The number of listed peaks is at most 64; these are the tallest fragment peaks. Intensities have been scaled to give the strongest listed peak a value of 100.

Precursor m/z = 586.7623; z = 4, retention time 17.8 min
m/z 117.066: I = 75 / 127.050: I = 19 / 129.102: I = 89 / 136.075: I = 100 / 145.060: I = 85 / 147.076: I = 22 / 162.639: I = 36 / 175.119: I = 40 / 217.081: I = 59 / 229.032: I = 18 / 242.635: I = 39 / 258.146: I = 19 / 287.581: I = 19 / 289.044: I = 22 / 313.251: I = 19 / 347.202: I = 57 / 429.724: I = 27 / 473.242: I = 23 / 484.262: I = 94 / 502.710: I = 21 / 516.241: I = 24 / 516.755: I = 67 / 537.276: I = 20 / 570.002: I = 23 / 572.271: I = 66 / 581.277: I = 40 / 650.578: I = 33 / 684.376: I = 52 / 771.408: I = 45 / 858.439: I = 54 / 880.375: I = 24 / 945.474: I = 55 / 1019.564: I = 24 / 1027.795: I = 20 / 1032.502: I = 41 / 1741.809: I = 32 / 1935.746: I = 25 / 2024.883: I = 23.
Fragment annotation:
117.066: a2
127.050: b2-H2O
136.075: imm(Y)
145.060: b2
175.119: y1
217.081: int(TD)
242.635: y4^2
347.202: y3
429.724: y8^2
473.242: y9^2
484.262: y4
516.755: y10^2
572.271: y11-H2O^2
581.277: y11^2
684.376: y6
771.408: y7
858.439: y8
880.375: b10
945.474: y9
1032.502: y10
Assignment: GSGGSDKAGYSTDESSSSSLHATR (fairly high, 90%)
Modifications: none | Precursor neutral mass: 2343.020 Da

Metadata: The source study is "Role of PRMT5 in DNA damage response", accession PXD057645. Species: Homo sapiens. Cleavage enzyme: trypsin. Which instrument and fragmentation? Orbitrap Exploris 240 and HCD.